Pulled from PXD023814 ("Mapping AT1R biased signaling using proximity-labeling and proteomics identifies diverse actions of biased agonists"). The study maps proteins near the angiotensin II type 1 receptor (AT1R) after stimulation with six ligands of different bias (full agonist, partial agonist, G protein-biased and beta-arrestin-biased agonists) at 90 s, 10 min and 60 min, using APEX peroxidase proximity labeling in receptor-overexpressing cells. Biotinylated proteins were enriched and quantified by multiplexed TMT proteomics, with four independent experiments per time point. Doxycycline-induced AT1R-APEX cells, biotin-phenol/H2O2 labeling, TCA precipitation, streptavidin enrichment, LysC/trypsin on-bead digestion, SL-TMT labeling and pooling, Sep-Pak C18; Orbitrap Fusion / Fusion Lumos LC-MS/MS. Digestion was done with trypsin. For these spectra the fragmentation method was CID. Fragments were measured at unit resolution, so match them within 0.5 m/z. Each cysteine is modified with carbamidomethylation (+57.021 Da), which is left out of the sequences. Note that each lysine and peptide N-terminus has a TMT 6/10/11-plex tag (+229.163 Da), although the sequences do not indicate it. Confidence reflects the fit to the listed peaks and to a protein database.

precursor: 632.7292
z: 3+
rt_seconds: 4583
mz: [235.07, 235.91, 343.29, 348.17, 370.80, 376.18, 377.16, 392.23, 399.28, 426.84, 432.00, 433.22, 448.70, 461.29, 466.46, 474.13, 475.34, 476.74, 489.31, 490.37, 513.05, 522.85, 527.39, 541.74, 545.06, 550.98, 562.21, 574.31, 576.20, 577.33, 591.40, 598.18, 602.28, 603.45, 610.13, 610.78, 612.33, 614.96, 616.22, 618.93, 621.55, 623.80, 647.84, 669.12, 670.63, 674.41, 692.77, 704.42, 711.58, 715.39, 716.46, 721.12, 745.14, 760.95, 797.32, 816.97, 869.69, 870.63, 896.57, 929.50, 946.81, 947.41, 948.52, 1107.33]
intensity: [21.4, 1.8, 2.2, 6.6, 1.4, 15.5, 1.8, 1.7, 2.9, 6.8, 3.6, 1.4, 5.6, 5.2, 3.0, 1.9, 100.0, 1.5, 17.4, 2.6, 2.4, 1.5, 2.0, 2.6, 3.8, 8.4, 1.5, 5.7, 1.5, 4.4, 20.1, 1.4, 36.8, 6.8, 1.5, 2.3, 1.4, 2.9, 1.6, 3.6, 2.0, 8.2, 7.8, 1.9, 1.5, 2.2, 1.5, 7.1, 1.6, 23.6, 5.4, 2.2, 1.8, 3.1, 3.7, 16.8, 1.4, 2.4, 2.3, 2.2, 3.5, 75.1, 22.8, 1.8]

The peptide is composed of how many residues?
Length: 13 residues.

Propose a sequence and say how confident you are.
IAIFASDPHIIIK (0.99)

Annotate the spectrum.
y1 376.18 | y2 489.31 | y3 602.28 | y4 715.39 | y5^2 426.84 | y6^2 475.34 | b1 343.29 | b3 527.39 | b4 674.41 | b7 947.41 | b9^2 591.40 | b10^2 647.84 | b11^2 704.42 | b12^2 760.95 | b7-H2O 929.50 | y1+i 377.16 | y2+i 490.37 | y3+i 603.45 | y4+i 716.46 | b7+i 948.52

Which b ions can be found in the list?
b1, b3, b4, b7, b9, b10, b11 and b12.

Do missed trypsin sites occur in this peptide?
No missed sites.

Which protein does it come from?
Kinase D-interacting substrate of 220 kDa (KIDINS220, Q9ULH0), residues 801 to 813.